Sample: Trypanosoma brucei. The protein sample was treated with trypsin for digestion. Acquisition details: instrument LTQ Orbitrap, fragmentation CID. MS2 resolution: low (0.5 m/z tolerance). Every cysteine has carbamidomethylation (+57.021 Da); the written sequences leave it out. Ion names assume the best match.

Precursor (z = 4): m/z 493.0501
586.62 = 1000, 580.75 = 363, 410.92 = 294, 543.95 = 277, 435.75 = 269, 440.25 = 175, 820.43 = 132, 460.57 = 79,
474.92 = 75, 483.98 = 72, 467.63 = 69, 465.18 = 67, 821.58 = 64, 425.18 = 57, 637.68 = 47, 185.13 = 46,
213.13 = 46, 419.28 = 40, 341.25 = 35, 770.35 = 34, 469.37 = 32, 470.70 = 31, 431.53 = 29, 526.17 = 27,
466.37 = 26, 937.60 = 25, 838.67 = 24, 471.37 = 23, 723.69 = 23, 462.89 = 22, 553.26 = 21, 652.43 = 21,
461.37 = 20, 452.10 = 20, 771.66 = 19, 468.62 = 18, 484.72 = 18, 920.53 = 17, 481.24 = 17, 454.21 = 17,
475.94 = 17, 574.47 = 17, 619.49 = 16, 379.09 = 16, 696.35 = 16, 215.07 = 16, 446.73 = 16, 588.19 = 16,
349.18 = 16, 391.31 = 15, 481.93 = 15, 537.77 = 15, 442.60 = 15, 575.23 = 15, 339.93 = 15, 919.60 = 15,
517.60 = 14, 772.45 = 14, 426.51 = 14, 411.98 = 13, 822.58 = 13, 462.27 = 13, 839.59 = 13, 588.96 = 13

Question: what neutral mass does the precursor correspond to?
Using (m/z − 1.00728) × 4, the mass is 1968.171 Da.

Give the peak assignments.
mz,ion
425.18,y3 +HIR
652.43,y5 +QV
820.43,y7 +PA
410.92,y7(2+)
553.26,y10(2+) +SVV
637.68,y12(2+) +PA
543.95,y15(3+) +LNK
586.62,y16(3+) +Q
213.13,b2 +LV
341.25,b3 +Q
185.13,a2
821.58,y7 iso1

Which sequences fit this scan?
LVQLNKPASVVPAQVHIR [0.99]

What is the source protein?
Obg-like ATPase 1 (30M24.50, Q586U4), residues 76 to 93.

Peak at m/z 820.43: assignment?
m/z 820.43, ion y7, the last 7 residues (PAQVHIR), charge 1+.